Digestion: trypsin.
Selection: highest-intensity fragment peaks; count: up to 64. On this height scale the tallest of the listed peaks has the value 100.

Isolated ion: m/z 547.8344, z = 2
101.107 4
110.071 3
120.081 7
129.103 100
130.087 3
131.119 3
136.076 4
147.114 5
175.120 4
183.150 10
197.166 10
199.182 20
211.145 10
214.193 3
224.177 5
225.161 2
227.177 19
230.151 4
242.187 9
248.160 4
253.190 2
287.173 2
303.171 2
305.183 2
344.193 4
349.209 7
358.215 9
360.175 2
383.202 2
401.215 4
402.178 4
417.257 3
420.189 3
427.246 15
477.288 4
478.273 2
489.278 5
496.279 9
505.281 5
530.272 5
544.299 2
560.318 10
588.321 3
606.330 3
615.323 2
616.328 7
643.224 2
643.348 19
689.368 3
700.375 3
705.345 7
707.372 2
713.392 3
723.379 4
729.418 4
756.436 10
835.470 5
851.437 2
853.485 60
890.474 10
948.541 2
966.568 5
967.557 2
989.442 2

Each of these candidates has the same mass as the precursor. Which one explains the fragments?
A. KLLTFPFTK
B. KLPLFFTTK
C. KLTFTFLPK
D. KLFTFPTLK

Answer: B
The b and y ion matches total 7 for A, 10 for B, 6 for C and 7 for D.

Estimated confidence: 99%
Fragment annotation: a1 at 101.107, F immonium at 120.081, y1-18 at 129.103, y1-17 at 130.087, y1 at 147.114, a2 at 214.193, b2-18 at 224.177, b2-17 at 225.161, y2-18 at 230.151, b2 at 242.187, y2 at 248.160, y3 at 349.209, int. PLF at 358.215, y7^2 at 427.246, y4-18 at 478.273, y4 at 496.279, int. PLFF at 505.281, int. PLFFT at 606.330, y5 at 643.348, y6 at 756.436, y7-18 at 835.470, y7 at 853.485, y8 at 966.568